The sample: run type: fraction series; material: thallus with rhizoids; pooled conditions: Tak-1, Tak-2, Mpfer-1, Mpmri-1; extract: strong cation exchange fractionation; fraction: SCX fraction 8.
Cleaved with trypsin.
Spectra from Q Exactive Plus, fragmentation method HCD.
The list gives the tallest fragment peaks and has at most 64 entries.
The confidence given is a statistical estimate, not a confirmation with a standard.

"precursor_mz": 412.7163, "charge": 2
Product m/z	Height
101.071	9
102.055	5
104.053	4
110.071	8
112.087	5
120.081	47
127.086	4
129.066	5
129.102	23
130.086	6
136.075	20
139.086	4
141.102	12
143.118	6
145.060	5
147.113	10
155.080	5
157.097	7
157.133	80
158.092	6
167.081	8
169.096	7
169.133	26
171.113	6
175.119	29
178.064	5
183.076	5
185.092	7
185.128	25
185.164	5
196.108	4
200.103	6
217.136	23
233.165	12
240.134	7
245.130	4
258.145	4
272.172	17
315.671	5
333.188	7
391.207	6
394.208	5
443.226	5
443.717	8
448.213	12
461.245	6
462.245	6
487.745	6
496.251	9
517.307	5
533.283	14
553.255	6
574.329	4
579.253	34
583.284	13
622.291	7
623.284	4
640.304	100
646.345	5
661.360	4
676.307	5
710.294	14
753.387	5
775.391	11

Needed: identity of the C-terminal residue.
Arginine, written R.

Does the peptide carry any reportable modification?
No, nothing to report.

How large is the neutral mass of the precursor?
The neutral mass is 823.418 Da, from (m/z − 1.00728) × 2.

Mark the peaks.
175.119 = y1, 333.188 = y3, 496.251 = y4, 583.284 = y5, 640.304 = y6, 753.387 = y7, 185.128 = b2, 158.092 = y1-NH3, 622.291 = y6-H2O, 157.133 = a2, 240.134 = internal-LGS-H2O, 258.145 = internal-LGS, 112.087 = Imm-R-NH3, 136.075 = Imm-Y

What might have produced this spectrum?
ALGSYASR
Confidence: confident, 99%

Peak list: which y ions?
y1, y3, y4, y5, y6 and y7.

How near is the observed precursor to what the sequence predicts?
The error is -0.9 ppm, given a calculated m/z of 412.7167.

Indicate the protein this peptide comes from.
NAD(P)-binding domain-containing protein (MARPO_0110s0021, A0A2R6WCF6), residues 44 to 51.

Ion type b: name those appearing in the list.
b2.